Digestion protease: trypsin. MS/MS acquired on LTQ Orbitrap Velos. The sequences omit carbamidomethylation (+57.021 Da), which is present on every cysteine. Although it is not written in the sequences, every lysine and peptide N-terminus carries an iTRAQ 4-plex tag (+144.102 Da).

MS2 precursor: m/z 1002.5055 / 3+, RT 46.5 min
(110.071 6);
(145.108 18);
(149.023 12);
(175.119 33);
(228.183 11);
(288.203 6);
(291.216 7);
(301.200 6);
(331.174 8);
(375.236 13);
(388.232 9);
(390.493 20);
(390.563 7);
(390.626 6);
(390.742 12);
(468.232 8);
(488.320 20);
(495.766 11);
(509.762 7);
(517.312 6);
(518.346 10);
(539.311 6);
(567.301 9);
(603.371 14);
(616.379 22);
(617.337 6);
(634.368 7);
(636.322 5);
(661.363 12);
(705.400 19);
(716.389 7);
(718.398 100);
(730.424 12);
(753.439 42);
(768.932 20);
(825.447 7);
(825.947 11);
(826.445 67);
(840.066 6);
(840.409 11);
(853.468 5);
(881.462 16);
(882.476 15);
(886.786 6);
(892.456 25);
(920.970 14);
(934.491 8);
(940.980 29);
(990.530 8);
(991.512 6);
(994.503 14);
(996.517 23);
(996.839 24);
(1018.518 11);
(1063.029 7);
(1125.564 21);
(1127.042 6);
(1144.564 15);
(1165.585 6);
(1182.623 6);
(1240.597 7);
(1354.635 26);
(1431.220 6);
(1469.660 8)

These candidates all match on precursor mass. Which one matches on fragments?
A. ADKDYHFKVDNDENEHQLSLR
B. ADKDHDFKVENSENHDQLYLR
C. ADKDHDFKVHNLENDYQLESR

(A)
b and y ion matches: 27 for A, 7 for B and 7 for C.

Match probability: 99%
Identified fragments: 175.119 -> y1, 288.203 -> y2, 375.236 -> y3, 488.320 -> y4, 616.379 -> y5, 753.439 -> y6, 882.476 -> y7, 996.517 -> y8, 1125.564 -> y9, 1240.597 -> y10, 1354.635 -> y11, 1469.660 -> y12, 920.970 -> y14++, 994.503 -> y15++, 1063.029 -> y16++, 1144.564 -> y17++, 892.456 -> y19+++, 331.174 -> b2, 603.371 -> b3, 718.398 -> b4, 881.462 -> b5, 1018.518 -> b6, 509.762 -> b6++, 1165.585 -> b7, 768.932 -> b9++, 826.445 -> b10++, 940.980 -> b12++, 1127.042 -> b15++, 853.468 -> a5, 990.530 -> a6, 996.839 -> prec-NH3+++, 388.232 -> int. DK, 634.368 -> int. FKVD, 110.071 -> immonium H, 145.108 -> cleaved tag